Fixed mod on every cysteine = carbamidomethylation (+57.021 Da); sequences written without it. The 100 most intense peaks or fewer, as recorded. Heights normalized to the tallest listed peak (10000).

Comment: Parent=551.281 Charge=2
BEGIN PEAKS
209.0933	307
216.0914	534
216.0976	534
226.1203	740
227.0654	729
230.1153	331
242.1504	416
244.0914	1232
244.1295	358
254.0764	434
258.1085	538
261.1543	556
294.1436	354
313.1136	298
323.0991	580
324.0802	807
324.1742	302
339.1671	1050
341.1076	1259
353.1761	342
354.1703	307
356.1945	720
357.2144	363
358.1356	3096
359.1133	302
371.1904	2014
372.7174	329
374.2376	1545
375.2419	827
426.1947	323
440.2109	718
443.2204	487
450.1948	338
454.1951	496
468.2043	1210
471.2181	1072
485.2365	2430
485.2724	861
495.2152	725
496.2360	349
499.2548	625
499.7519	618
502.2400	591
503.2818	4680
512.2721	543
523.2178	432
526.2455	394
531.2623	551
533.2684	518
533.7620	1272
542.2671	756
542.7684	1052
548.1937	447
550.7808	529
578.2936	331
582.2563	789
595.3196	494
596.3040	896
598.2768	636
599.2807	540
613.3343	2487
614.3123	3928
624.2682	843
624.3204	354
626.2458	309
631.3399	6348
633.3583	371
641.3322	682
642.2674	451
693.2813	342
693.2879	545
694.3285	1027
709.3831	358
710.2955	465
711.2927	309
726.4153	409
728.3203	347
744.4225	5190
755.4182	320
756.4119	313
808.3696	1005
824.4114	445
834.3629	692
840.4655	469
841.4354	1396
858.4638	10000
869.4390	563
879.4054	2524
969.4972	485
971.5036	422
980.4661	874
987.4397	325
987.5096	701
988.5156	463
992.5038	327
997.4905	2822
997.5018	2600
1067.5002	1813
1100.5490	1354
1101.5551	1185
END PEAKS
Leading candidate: NENIQELNK
ID confidence: 0.99
Formula: C45H76N14O18
Cleavages seen: 7 of 8
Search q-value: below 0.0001
Species: Caulobacter vibrioides
What each peak is:
y7 858.4638
y5 631.3399
y6 744.4225
y4 503.2818
y5-NH3 614.3123
b3 358.1356
y5-H2O 613.3343
int(ENIQ) 485.2365
int(IQE) 371.1904
y3 374.2376
y7-NH3 841.4354
b3-NH3 341.1076
b2 244.0914
precursor 1101.5551
b4 471.2181
precursor-NH3²⁺ 542.7684
y4-H2O 485.2724
y3 13C 375.2419
b5-NH3 582.2563
precursor-H2O²⁺ 542.2671
b2-NH3 227.0654
int(NIQ) 356.1945
y8 987.5096
y2 261.1543
int(QE) 258.1085
a2 216.0976
b4-NH3 454.1951
a4 443.2204
y8-H2O 969.4972
y7-H2O 840.4655
y8 13C 988.5156
int(IQ) 242.1504
y6-H2O 726.4153
y3-NH3 357.2144
y2-NH3 244.1295
b6 728.3203
int(QE-CO) 230.1153
y6²⁺ 372.7174

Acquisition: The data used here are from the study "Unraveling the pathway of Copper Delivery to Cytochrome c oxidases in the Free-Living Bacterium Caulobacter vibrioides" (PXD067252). The sample was prepared from Caulobacter vibrioides NA1000. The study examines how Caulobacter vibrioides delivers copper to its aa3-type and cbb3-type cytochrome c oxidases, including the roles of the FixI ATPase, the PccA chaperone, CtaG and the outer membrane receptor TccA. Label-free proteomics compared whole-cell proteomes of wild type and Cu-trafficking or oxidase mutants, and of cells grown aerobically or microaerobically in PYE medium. Sample conditions: strain: NA1000; material: whole cells. The proteins had been digested by trypsin. Instrument used: timsTOF Pro.